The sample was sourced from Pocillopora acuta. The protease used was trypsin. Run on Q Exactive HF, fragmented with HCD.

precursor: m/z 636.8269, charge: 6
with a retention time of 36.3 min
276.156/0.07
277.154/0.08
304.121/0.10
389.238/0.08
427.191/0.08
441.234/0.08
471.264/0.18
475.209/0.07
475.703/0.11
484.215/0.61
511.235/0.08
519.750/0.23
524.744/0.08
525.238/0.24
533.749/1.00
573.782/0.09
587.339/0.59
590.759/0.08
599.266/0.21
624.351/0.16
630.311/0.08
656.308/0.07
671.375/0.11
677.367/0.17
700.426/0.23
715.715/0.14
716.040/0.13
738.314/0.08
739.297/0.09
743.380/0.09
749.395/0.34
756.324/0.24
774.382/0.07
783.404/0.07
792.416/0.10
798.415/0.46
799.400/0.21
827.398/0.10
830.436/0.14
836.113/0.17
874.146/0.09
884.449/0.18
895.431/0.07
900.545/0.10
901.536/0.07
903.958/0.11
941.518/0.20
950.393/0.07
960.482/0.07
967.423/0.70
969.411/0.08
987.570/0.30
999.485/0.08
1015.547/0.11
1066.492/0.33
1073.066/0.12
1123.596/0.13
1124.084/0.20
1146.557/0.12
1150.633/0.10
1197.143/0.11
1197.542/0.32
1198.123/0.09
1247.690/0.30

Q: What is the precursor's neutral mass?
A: It comes to 3814.918 Da, via (m/z − 1.00728) × 6.

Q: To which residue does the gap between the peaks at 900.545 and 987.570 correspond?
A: Measured gap 87.025 versus residue mass 87.032: a match to serine (S).

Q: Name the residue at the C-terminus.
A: K, lysine.

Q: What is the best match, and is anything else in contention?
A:
* NGDRPESPNVMIIFTDGGTHKSSKPYSTVLPTLEK, probability 0.99

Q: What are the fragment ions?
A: 276.156 (y2) | 389.238 (y3) | 427.191 (b8(2+)) | 441.234 (int. PTLE) | 475.209 (b9-H2O(2+)) | 475.703 (b9-NH3(2+)) | 484.215 (b9(2+)) | 524.744 (b10-H2O(2+)) | 525.238 (b10-NH3(2+)) | 533.749 (b10(2+)) | 587.339 (y5) | 590.759 (b11-NH3(2+)) | 599.266 (b11(2+)) | 624.351 (y11(2+)) | 677.367 (y19(3+)) | 700.426 (y6) | 715.715 (y20(3+)) | 738.314 (b7-H2O) | 739.297 (b7-NH3) | 749.395 (y21(3+)) | 756.324 (b7) | 798.415 (y22(3+)) | 827.398 (b15-H2O(2+)) | 836.113 (y23(3+)) | 900.545 (y8) | 950.393 (b9-NH3) | 967.423 (b9) | 987.570 (y9) | 1015.547 (y19(2+)) | 1066.492 (b10) | 1073.066 (y20(2+)) | 1123.596 (y21(2+)) | 1150.633 (y10) | 1197.143 (y22(2+)) | 1197.542 (b11) | 1247.690 (y11)

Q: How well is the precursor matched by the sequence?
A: Against the calculated m/z of 636.8273, the error is -0.6 ppm.

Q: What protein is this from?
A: VWFA domain-containing protein (PMEA_00009234, A0AAU9WQ06, Pocillopora meandrina), residues 122 to 156.

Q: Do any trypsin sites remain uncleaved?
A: 1, after K21.